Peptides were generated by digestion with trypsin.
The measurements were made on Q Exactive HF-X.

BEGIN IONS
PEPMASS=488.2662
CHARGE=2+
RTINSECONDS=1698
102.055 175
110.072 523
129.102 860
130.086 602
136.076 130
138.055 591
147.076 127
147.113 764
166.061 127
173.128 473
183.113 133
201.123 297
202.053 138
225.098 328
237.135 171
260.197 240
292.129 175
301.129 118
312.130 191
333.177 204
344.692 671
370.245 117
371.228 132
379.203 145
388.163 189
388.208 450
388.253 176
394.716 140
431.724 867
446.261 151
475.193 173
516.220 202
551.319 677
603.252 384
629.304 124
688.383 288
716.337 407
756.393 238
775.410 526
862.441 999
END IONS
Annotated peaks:
ion	m/z
y1	147.113
y2	260.197
y3	388.253
y4	551.319
y5	688.383
y5++	344.692
y6	775.410
y6++	388.208
y7	862.441
y7++	431.724
b2	201.123
b6	716.337
y1-H2O	129.102
y1-NH3	130.086
y3-H2O	370.245
y3-NH3	371.228
y6-H2O++	379.203
b2-H2O	183.113
a2	173.128
SH internal	225.098
YQ internal	292.129
HY internal	301.129
SSH internal	312.130
SHY internal	388.163
SSHY internal	475.193
SHYQ internal	516.220
imm(H)	110.072
imm(Y)	136.076
Proposed peptide: ISSHYQLK, 0.99
Modified residues: none | Formula: C44H70N12O13 | Calculated monoisotopic mass: 974.5185 Da | Error: -0.7 ppm | Measured neutral mass: 974.518 Da | Termini: one end was not made by the enzyme | Order not fixed by the main ion series: none